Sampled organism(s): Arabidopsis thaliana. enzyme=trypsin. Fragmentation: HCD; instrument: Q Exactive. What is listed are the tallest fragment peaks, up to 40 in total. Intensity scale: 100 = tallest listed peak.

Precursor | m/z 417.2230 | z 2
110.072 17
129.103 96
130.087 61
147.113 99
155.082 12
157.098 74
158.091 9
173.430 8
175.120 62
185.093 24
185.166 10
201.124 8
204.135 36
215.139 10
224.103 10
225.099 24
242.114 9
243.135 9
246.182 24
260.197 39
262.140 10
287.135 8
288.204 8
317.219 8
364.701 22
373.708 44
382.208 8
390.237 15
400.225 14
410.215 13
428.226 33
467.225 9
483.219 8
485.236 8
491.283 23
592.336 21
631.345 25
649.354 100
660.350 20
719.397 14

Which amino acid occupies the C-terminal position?
K = lysine.

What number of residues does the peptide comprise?
Residues: 9.

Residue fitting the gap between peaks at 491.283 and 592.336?
The step is 101.053; threonine (T) has residue mass 101.048 and matches it.

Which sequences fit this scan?
SPGTTGSVK
Certainty: 0.99

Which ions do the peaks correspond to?
147.113: y1 +K, 246.182: y2 +V, 390.237: y4 +GS, 491.283: y5 +T, 592.336: y6 +T, 649.354: y7 +G, 373.708: y8^2 +P, 185.093: b2 +SP, 242.114: b3 +G, 129.103: y1-18, 130.087: y1-17, 631.345: y7-18, 364.701: y8-18^2, 224.103: b3-18, 483.219: b6-18, 157.098: a2, 155.082: internal-PG

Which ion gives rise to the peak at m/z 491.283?
The signal at m/z 491.283 corresponds to y5, namely the last 5 residues (TGSVK), charge 1+.

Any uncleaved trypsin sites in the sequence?
None present.

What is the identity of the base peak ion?
The peak at m/z 649.354 is y7: the last 7 residues (GTTGSVK), charge 1+.

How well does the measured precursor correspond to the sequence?
Theoretical m/z 417.2218; mass error +2.9 ppm.